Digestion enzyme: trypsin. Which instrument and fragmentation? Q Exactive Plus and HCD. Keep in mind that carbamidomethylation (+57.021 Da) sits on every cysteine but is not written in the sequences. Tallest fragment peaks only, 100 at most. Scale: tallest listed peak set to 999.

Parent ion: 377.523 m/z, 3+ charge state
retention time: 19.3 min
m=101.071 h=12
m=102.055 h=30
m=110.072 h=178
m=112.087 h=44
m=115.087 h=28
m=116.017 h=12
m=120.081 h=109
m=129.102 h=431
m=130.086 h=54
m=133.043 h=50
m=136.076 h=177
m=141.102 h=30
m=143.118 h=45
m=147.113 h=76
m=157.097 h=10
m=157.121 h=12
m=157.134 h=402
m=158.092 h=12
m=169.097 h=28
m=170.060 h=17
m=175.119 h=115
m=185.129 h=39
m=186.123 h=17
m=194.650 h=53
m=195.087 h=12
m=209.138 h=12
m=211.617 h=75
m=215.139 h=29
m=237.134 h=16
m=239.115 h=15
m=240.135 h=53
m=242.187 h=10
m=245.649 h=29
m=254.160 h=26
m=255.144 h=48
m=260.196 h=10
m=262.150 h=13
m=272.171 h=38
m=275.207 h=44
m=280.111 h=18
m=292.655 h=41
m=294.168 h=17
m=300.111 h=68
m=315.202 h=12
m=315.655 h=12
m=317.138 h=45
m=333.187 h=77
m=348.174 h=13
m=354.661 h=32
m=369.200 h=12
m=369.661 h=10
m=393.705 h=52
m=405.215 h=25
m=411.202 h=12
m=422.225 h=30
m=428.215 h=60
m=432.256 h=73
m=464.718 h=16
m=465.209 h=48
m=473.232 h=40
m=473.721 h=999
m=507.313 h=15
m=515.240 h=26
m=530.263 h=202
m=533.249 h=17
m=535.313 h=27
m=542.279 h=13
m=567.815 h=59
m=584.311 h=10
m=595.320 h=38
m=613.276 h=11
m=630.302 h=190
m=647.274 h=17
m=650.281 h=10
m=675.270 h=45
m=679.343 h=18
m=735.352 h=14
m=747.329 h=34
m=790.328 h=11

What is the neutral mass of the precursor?
It comes to 1129.547 Da, via (m/z − 1.00728) × 3.

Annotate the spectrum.
imm R-NH3 112.087, imm C(cam) 133.043, a2 157.134, y1-NH3 158.092, y1 175.119, b2 185.129, y2-H2O 254.160, y2-NH3 255.144, y2 272.171, y5^2 315.655, int(CR) 317.138, y6^2 393.705, y7-H2O^2 464.718, y7-NH3^2 465.209, y7^2 473.721, y4-H2O 515.240, y8^2 530.263, y4 533.249, y5-NH3 613.276, y5 630.302

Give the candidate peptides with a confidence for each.
AICRPTCPR
Certainty: 99%

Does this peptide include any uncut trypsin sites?
It has none.

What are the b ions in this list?
b2.

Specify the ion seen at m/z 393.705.
The peak at m/z 393.705 comes from y6^2, that is, the last 6 residues (RPTCPR), charge 2+.